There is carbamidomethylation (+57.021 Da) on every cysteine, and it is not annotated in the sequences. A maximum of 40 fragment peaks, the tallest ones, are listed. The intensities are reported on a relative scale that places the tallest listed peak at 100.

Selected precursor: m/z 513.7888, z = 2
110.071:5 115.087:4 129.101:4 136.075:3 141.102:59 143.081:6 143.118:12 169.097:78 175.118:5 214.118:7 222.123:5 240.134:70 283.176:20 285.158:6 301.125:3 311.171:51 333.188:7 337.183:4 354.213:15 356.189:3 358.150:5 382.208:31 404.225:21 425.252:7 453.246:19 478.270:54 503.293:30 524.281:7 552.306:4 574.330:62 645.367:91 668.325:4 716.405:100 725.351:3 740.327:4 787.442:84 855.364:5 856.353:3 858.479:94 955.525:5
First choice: APAAAAAVATGR [high]
PTMs: none
Formula: C43H75N15O14
Calculated mass: 1025.5618 Da
Cleavages seen: 10 of 11
Precursor neutral mass: 1025.563 Da
Specificity: one end was not made by the enzyme
Order taken from the database: T10-G11
Peak identities:
| m/z | ion |
|---|---|
| 115.087 | int AA-CO |
| 141.102 | a2+ |
| 143.081 | int AA |
| 169.097 | b2+ |
| 175.118 | y1+ |
| 214.118 | int AAA |
| 222.123 | b3-H2O+ |
| 240.134 | b3+ |
| 283.176 | a4+ |
| 285.158 | int AAAA |
| 311.171 | b4+ |
| 333.188 | y3+ |
| 354.213 | a5+ |
| 382.208 | b5+ |
| 404.225 | y4+ |
| 425.252 | a6+ |
| 453.246 | b6+ |
| 478.270 | y11++ |
| 503.293 | y5+ |
| 524.281 | b7+ |
| 574.330 | y6+ |
| 645.367 | y7+ |
| 716.405 | y8+ |
| 787.442 | y9+ |
| 858.479 | y10+ |
| 955.525 | y11+ |

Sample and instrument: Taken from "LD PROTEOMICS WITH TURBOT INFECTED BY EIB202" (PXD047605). Source organism: Scophthalmus maximus. The sample: material: liver lipid droplets; time: 48 hours post-injection; treatment: PBS injection (control). For digestion, trypsin was used. Acquired on Q Exactive HF with HCD.